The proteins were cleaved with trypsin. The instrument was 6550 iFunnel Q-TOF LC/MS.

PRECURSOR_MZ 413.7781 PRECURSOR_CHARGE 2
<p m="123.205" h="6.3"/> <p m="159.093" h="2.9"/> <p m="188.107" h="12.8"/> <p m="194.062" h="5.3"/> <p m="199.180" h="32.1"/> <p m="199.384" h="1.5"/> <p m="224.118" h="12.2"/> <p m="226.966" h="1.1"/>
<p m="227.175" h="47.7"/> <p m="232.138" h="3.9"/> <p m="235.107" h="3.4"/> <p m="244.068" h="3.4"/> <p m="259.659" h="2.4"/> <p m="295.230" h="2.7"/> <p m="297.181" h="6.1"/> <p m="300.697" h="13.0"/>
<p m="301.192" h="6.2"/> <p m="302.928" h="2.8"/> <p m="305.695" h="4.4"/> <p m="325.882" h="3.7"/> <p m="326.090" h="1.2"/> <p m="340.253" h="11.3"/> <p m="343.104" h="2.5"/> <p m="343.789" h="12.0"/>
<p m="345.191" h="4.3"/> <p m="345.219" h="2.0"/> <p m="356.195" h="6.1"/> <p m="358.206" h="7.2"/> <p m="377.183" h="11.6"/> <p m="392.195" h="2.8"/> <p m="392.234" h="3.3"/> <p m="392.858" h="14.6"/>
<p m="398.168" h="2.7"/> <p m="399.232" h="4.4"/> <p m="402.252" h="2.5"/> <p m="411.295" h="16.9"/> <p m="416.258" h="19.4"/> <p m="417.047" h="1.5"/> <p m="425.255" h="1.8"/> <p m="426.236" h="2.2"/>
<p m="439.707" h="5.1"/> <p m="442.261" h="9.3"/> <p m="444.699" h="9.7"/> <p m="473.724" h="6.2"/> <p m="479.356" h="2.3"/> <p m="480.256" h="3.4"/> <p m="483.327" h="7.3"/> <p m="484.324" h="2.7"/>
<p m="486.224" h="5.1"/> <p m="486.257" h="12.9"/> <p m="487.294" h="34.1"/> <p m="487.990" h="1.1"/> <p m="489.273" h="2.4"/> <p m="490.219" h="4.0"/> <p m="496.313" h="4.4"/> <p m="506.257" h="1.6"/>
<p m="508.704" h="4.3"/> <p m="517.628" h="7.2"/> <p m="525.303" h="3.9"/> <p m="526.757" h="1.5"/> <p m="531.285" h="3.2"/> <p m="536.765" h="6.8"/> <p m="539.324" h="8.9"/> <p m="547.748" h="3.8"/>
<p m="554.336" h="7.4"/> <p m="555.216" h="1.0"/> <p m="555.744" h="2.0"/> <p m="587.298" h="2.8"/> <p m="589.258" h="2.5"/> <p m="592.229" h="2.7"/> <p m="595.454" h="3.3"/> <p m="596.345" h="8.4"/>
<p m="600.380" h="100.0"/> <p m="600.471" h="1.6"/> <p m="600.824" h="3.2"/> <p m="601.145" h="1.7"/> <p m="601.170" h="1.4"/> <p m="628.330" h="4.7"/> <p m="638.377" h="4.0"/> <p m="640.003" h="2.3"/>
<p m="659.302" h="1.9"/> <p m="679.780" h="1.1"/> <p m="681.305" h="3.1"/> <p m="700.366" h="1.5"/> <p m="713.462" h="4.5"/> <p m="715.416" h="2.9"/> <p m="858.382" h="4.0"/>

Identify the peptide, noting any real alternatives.
1) LLLAALGR (0.98)

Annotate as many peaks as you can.
y6 600.38
b2 227.18
y5 487.29
a2 199.18
y4 416.26
b4 411.30
y6^2 300.70
b3 340.25
y7 713.46
y4-NH3 399.23
y2 232.14
y3 345.22

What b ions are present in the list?
b2, b3 and b4.

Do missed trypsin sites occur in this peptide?
None.

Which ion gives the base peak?
Ion y6 is the peak at m/z 600.380: the last 6 residues (LAALGR), charge 1+.